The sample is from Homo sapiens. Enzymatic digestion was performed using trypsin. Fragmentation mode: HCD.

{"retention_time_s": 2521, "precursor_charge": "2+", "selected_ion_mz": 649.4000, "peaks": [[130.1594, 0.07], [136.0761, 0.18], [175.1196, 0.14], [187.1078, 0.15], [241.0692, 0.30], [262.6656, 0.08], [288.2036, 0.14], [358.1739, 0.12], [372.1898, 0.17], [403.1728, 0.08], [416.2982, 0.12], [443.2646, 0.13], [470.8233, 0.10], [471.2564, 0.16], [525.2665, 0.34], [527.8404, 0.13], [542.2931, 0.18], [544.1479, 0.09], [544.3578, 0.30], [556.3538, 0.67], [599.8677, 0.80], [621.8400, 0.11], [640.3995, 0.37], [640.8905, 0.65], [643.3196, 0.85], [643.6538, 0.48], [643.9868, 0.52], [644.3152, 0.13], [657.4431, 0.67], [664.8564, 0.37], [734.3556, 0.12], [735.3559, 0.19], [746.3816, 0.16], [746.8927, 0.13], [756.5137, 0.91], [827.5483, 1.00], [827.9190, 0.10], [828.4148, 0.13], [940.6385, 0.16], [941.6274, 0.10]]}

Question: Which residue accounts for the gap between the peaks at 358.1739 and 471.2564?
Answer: The two peaks differ by 113.0825; this matches leucine or isoleucine (L/I), residue mass 113.0841.

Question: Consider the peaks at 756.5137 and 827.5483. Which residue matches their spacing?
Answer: The observed gap, 71.0346, agrees with the residue mass of alanine (A), 71.0371.

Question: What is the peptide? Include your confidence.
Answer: VSGNLAVIQKLR (prob. 0.99)

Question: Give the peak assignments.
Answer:
* 175.12 = y1
* 288.20 = y2
* 416.30 = y3
* 544.36 = y4
* 657.44 = y5
* 756.51 = y6
* 827.55 = y7
* 940.64 = y8
* 470.82 = y8²⁺
* 527.84 = y9²⁺
* 556.35 = y10²⁺
* 599.87 = y11²⁺
* 187.11 = b2
* 358.17 = b4
* 471.26 = b5
* 542.29 = b6
* 525.27 = b6-NH3
* 443.26 = a5
* 640.40 = precursor-H2O²⁺
* 640.89 = precursor-NH3²⁺
* 372.19 = internal-SGNL

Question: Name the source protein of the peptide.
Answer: Rho GTPase-activating protein 12 (ARHGAP12, Q8IWW6), residues 693 to 704.

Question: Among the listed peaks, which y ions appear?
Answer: y1, y2, y3, y4, y5, y6, y7, y8, y9, y10 and y11.

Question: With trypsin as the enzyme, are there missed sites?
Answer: The chain stayed uncut after K10, which makes 1.

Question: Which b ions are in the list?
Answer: b2, b4, b5 and b6.